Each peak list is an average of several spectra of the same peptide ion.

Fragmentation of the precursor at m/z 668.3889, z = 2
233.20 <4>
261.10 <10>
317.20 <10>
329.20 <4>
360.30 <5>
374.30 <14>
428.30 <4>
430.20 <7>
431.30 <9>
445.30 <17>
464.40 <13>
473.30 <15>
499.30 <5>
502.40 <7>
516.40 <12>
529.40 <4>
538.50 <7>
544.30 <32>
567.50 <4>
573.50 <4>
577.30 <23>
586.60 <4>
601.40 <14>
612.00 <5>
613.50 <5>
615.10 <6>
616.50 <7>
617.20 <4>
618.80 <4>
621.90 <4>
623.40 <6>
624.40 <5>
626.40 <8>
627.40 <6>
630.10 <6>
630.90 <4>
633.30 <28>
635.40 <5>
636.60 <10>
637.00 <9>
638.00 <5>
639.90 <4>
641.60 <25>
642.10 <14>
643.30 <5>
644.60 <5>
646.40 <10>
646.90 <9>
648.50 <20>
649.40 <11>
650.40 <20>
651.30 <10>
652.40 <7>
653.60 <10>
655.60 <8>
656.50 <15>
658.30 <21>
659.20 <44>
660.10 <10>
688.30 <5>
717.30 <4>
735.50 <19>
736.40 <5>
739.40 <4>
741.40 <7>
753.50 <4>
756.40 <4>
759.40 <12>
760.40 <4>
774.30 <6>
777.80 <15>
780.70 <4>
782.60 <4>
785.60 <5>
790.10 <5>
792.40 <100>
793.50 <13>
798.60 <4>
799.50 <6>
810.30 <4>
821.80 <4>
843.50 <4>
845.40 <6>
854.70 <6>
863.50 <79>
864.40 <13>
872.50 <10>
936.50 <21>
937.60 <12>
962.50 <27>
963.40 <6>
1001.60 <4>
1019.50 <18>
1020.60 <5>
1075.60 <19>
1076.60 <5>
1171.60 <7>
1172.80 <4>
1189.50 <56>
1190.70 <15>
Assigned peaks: {"y3": 317.20, "y5": 577.30, "y6": 648.50, "y7": 735.50, "y8": 792.40, "y9": 863.50, "y10": 962.50, "y11": 1075.60, "b2": 261.10, "b3": 374.30, "b4": 473.30, "b5": 544.30, "b6": 601.40, "b7": 688.30, "b8": 759.40, "b9": 872.50, "b10": 1019.50, "b11": 1076.60, "b12": 1189.50, "y7-H2O": 717.30, "y9-H2O": 845.40, "b8-H2O": 741.40, "b10-H2O": 1001.60, "b12-H2O": 1171.60, "a2": 233.20, "a4": 445.30, "a5": 516.40, "p-H2O 2+": 659.20, "y7 isotope": 736.40, "b8 isotope": 760.40, "y8 isotope": 793.50, "y9 isotope": 864.40, "y10 isotope": 963.40, "b10 isotope": 1020.60, "b12 isotope": 1190.70}
Best candidate: IFLVAGSAIM(ox)GLK
How sure: 99%
Calculated mass: 1334.7632 Da; Protein match: Ubiquinone biosynthesis protein coq4, mitochondrial (coq4, O94453); Order not fixed by the main ion series: I1-F2

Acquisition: This sample is of Schizosaccharomyces pombe origin. Precursor fragmentation: CID. Fragments were measured at unit resolution, so match them within 0.5 m/z.